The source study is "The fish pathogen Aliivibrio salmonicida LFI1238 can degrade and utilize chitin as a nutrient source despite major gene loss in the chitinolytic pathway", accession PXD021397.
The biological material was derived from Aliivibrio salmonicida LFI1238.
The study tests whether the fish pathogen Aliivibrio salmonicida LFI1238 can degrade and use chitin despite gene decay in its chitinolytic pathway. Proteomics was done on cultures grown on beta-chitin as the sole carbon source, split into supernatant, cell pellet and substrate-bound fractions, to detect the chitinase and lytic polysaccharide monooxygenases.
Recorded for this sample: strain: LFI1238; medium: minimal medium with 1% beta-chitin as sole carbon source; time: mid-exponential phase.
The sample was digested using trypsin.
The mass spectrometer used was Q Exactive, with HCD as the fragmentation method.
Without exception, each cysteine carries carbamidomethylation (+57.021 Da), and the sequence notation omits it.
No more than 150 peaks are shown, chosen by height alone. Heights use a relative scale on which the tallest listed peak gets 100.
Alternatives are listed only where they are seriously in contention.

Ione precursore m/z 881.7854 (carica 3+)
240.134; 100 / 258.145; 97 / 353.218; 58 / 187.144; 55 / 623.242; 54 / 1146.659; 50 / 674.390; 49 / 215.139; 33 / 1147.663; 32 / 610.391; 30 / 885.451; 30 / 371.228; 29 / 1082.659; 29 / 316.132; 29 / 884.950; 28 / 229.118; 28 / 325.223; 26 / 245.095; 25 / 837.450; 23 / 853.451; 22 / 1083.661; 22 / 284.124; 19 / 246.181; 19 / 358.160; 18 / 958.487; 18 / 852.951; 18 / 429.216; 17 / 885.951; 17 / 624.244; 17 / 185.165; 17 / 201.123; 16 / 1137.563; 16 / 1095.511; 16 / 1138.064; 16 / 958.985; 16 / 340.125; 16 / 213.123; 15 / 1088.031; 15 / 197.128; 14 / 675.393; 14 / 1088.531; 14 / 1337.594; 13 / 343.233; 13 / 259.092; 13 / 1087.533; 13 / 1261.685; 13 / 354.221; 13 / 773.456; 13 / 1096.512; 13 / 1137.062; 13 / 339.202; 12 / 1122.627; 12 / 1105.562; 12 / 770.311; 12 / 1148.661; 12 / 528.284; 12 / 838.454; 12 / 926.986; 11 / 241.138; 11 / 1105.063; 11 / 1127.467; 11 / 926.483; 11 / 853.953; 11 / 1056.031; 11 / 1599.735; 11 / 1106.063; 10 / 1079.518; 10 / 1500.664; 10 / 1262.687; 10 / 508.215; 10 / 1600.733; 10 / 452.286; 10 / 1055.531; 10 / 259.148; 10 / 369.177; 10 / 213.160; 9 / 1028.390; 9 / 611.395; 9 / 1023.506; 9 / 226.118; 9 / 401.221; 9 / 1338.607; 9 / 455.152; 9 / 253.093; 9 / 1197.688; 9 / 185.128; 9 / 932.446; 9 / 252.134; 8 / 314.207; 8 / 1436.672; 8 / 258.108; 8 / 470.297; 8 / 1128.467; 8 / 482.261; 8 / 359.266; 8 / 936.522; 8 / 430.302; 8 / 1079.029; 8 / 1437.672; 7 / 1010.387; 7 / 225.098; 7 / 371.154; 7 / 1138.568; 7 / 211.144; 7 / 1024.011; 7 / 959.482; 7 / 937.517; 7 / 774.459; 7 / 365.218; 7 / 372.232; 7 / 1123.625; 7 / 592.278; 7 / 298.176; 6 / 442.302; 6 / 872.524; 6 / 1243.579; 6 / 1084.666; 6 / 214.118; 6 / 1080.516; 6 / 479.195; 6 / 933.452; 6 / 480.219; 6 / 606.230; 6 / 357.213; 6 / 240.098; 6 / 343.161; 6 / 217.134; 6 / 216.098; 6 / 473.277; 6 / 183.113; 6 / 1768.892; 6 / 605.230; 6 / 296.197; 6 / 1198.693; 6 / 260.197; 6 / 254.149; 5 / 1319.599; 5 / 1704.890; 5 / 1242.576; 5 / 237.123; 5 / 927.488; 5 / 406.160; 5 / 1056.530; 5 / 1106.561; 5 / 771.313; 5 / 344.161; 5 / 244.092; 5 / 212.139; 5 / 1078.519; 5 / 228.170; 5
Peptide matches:
- GVTIVEEFPADSHDPIVYPM(+15.99)AIVK (prob. 99%)
Modified residues: oxidation on M20 | Molecular formula: C121H187N27O37S | Calculated monoisotopic mass: 2642.3302 Da | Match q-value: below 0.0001 | Protein: Molybdate-binding periplasmic protein ModA (modA, B6ES51) | Position in protein: 190-213 | Taxon: Aliivibrio salmonicida | Neutral mass: 2642.334 Da
Fragment annotation:
246.18: y2
359.27: y3
430.30: y4
674.39: y6
837.45: y7
936.52: y8
1146.66: y10
1261.69: y11
1768.89: y16
884.95: y16++
958.49: y17++
1087.53: y19++
1137.06: y20++
258.15: b3
371.23: b4
470.30: b5
228.17: y2-H2O
610.39: y6-CH4SO
773.46: y7-CH4SO
872.52: y8-CH4SO
1082.66: y10-CH4SO
1197.69: y11-CH4SO
1704.89: y16-CH4SO
852.95: y16-CH4SO++
926.48: y17-CH4SO++
1055.53: y19-CH4SO++
1078.52: y19-H2O++
1105.06: y20-CH4SO++
240.13: b3-H2O
353.22: b4-H2O
452.29: b5-H2O
343.23: a4
442.30: a5
284.12: internal PAD
296.20: internal VTI-H2O
314.21: internal VTI
316.13: internal PM(+15.99)A
340.13: internal DSH
358.16: internal VEE
371.15: internal PADS
406.16: internal EEF
429.22: internal PM(+15.99)AI
455.15: internal DSHD
473.28: internal PIVY
479.20: internal YPM(+15.99)A
508.22: internal PADSH
528.28: internal PM(+15.99)AIV
623.24: internal PADSHD
241.14: b3-H2O iso1
259.15: b3 iso1
354.22: b4-H2O iso1
372.23: b4 iso1
611.40: y6-CH4SO iso1
624.24: internal PADSHD iso1
675.39: y6 iso1
774.46: y7-CH4SO iso1
838.45: y7 iso1
853.45: y16-CH4SO++ iso1
853.95: y16-CH4SO++ iso2
885.45: y16++ iso1
885.95: y16++ iso2
926.99: y17-CH4SO++ iso1
927.49: y17-CH4SO++ iso2
937.52: y8 iso1
958.99: y17++ iso1
959.48: y17++ iso2
1056.03: y19-CH4SO++ iso1
1056.53: y19-CH4SO++ iso2
1079.03: y19-H2O++ iso1
1083.66: y10-CH4SO iso1
1084.67: y10-CH4SO iso2
1088.03: y19++ iso1
1088.53: y19++ iso2
1105.56: y20-CH4SO++ iso1
1106.06: y20-CH4SO++ iso2
1106.56: y20-CH4SO++ iso3
1137.56: y20++ iso1
1138.06: y20++ iso2
1138.57: y20++ iso3
1147.66: y10 iso1
1148.66: y10 iso2
1198.69: y11-CH4SO iso1
1262.69: y11 iso1